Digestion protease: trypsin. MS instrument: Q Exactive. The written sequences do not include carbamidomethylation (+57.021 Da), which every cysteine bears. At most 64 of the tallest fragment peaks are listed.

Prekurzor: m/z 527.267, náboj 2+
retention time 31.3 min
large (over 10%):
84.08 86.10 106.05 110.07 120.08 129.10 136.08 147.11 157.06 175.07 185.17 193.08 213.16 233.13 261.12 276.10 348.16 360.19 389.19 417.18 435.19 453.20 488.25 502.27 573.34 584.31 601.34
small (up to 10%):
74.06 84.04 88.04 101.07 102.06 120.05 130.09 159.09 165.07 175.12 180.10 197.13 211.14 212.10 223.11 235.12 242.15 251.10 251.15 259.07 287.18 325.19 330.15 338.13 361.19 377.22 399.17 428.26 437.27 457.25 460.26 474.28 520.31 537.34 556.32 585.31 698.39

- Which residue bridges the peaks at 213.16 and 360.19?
  A gap of 147.03 fits methionine (M) with oxidation, residue mass 147.04.

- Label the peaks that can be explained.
  106.05 → y1 +S
193.08 → y2 +S
453.20 → y4 +PY
213.16 → b2 +VL
360.19 → b3 +M(ox)
488.25 → b4 +Q
601.34 → b5 +L
698.39 → b6 +P
88.04 → y1-H2O
175.07 → y2-H2O
338.13 → y3-H2O
435.19 → y4-H2O
537.34 → b5-CH4SO
584.31 → b5-NH3
185.17 → a2
460.26 → a4
573.34 → a5
211.14 → LP internal
223.11 → YS-CO internal
242.15 → QL internal
251.10 → YS internal
261.12 → LM(ox) internal
276.10 → M(ox)Q internal
330.15 → PYS-H2O internal
348.16 → PYS internal
389.19 → LM(ox)Q internal
502.27 → LM(ox)QL internal
84.04 → immonium Q-NH3
86.10 → immonium L/I
101.07 → immonium Q
136.08 → immonium Y

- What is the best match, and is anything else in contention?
  * VLM(ox)QLPYSS - almost certain

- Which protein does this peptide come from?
  Uncharacterized protein (M513_10152, A0A085LVK4), residues 347 to 355; it is shared, with other genes numbering 1.

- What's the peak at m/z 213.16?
  It is b2 at m/z 213.16: the first 2 residues (VL), charge 1+.

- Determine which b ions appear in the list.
  b2, b3, b4, b5 and b6.

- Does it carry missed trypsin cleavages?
  The peptide contains none.